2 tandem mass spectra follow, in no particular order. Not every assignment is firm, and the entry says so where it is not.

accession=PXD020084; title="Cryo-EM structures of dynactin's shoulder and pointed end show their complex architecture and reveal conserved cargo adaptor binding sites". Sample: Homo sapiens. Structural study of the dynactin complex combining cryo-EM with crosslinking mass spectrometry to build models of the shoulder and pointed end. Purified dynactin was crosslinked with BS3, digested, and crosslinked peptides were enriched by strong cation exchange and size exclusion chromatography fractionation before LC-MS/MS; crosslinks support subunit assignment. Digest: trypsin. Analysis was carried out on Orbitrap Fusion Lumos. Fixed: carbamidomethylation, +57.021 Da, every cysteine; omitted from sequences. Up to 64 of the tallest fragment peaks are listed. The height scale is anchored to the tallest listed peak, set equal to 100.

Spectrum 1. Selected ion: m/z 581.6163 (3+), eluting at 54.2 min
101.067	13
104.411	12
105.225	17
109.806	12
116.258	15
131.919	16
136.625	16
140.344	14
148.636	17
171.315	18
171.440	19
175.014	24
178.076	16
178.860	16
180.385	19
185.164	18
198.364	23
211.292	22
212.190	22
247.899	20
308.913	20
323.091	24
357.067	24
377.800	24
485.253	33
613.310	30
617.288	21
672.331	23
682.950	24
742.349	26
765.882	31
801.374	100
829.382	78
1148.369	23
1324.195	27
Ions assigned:
613.310,y10^2
617.288,b6
Putative IDs:
  ISMADVKFSFQCPGR (prob. 60%)
Observed mass: 1741.827 Da

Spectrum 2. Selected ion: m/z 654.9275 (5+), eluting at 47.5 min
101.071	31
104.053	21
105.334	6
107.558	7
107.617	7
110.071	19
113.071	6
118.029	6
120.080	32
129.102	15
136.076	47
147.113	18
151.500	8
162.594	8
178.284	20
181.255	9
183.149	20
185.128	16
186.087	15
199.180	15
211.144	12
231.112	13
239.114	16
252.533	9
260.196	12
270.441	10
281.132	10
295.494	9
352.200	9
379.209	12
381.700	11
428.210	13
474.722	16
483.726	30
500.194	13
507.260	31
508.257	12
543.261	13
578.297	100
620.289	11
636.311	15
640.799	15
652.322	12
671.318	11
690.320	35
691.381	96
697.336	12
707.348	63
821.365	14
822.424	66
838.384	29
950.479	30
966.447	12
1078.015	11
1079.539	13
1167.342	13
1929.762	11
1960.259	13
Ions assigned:
120.080,imm F
129.102,y1-H2O
147.113,y1
183.149,a2
211.144,b2
474.722,y8-H2O^2
483.726,y8^2
620.289,y10^2
691.381,y6
821.365,y14-H2O^2
966.447,y8
1079.539,y9
Putative IDs:
  LPLIFSLLFICFFGESFCICDGTVWTK (prob. 60%)
Observed mass: 3269.601 Da